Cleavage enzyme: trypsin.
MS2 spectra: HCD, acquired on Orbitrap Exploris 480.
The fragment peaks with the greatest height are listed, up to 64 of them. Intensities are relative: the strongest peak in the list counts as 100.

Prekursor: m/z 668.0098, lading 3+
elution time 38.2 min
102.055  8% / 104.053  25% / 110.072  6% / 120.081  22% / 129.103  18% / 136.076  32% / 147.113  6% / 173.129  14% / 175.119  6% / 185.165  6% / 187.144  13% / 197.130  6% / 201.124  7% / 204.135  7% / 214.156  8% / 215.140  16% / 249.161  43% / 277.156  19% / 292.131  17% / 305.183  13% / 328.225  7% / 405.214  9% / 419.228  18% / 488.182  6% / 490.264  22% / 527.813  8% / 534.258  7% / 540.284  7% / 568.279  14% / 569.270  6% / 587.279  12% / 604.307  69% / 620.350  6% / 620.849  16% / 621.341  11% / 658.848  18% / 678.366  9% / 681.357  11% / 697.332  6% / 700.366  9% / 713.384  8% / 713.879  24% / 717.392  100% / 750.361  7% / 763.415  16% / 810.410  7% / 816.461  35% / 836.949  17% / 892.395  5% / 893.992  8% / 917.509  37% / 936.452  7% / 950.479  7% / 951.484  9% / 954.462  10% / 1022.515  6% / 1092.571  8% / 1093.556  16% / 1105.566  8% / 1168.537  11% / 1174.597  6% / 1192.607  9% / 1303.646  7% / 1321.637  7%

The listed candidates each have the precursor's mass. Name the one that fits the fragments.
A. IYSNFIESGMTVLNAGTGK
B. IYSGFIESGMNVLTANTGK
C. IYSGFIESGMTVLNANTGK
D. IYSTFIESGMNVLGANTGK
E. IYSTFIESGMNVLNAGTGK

IYSGFIESGMTVLNANTGK (C).

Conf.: 99%
Marked peaks:
m/z 147.11: y1
m/z 204.14: y2
m/z 305.18: y3
m/z 419.23: y4
m/z 490.26: y5
m/z 604.31: y6
m/z 717.39: y7
m/z 816.46: y8
m/z 917.51: y9
m/z 1105.57: y11
m/z 1192.61: y12
m/z 1321.64: y13
m/z 277.16: b2
m/z 568.28: b5
m/z 681.36: b6
m/z 810.41: b7
m/z 954.46: b9
m/z 129.10: y1-H2O
m/z 587.28: y6-NH3
m/z 700.37: y7-NH3
m/z 1174.60: y12-H2O
m/z 1303.65: y13-H2O
m/z 936.45: b9-H2O
m/z 1168.54: b11-H2O
m/z 249.16: a2
m/z 540.28: a5
m/z 173.13: int(TV-CO)
m/z 201.12: int(TV)
m/z 292.13: int(SGF)
m/z 405.21: int(SGFI)
m/z 102.06: imm E
m/z 104.05: imm M
m/z 120.08: imm F
m/z 136.08: imm Y